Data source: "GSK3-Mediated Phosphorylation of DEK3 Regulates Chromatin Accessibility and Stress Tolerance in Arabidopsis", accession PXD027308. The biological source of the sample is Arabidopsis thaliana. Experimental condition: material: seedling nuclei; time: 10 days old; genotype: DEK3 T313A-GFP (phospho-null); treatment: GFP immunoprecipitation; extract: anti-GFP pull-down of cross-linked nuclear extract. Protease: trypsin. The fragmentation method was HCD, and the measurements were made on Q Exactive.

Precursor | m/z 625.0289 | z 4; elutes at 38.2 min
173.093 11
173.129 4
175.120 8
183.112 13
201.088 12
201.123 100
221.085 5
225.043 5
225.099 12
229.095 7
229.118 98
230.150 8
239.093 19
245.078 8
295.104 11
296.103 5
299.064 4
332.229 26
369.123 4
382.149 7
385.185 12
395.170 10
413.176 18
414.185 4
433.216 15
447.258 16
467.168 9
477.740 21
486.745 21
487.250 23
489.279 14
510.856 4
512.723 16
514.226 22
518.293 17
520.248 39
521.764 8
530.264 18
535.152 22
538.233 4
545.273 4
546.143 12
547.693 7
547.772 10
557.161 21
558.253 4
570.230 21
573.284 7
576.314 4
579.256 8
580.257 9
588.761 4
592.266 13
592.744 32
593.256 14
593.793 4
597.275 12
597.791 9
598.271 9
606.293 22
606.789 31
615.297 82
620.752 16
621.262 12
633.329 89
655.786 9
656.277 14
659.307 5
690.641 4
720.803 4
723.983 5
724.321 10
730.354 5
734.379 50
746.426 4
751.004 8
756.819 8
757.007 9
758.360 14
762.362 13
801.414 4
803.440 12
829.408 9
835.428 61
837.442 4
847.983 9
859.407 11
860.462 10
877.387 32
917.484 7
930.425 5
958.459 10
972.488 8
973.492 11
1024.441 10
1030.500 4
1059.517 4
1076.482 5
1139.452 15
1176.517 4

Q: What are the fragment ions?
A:
201.123	a2
229.118	b2
633.329	y6
520.248	b10-H2O++
877.387	y8
332.229	y3
570.230	y10++
518.293	y5
512.723	y9++
447.258	y4
620.752	y11++
1139.452	y10
656.277	y12++
762.362	y7
1024.441	y9
724.321	y20+++ isotope
757.007	y21+++
723.983	y20+++
801.414	b7
720.803	y13++
593.793	b11++
538.233	y10-CH4SO++
588.761	y11-CH4SO++

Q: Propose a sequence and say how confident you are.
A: {"VEVTKDEGQAEATN[Deamidated]M[Oxidation]DEDADGKK": 0.99}

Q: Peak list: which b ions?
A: b2, b7 and b11.

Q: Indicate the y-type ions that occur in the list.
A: y3, y4, y5, y6, y7, y8, y9, y10, y11, y12, y13, y20 and y21.

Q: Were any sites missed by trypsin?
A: n = 2; after K5 and K22.